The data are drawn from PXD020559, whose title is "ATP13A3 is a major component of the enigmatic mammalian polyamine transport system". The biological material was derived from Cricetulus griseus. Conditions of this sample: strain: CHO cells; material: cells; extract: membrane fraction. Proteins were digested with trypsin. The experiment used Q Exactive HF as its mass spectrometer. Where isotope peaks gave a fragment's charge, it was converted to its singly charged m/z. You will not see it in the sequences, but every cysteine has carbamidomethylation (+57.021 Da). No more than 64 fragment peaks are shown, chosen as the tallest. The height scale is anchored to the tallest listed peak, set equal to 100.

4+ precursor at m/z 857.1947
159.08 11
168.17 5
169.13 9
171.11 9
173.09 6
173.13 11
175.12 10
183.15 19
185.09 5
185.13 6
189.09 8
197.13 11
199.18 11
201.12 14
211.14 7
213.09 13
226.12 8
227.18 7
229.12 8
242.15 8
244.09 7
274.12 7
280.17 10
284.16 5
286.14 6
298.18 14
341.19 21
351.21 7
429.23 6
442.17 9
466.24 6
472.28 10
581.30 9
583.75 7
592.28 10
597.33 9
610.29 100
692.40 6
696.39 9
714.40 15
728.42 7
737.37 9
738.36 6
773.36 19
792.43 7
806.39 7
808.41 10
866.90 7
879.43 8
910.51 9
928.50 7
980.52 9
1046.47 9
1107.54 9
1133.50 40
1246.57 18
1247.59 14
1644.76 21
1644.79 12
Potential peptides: {"VTTAVELITPISAGDLLSPDSVLSCLYPGDHGK": "90%"}
Monoisotopic mass: 3424.7436 Da | Cleavages seen: 9 of 32 | Observed mass: 3424.750 Da
Peak labels: {"159.08": "internal SA", "171.11": "internal AV", "173.09": "internal TA", "173.13": "a2", "183.15": "internal PI-CO", "185.09": "internal SP", "199.18": "internal LI-CO", "201.12": "b2", "211.14": "internal PI", "213.09": "internal PD", "227.18": "internal LI", "229.12": "internal VE", "244.09": "internal AGD", "274.12": "internal CL", "280.17": "internal PIS-H2O", "284.16": "b3-H2O", "286.14": "internal GDL", "298.18": "internal PIS", "341.19": "y3", "429.23": "internal DLLS", "472.28": "b5", "592.28": "y6-H2O", "610.29": "y6", "696.39": "b7-H2O", "714.40": "b7", "773.36": "y7", "1046.47": "y9", "1133.50": "y10", "1644.76": "y15"}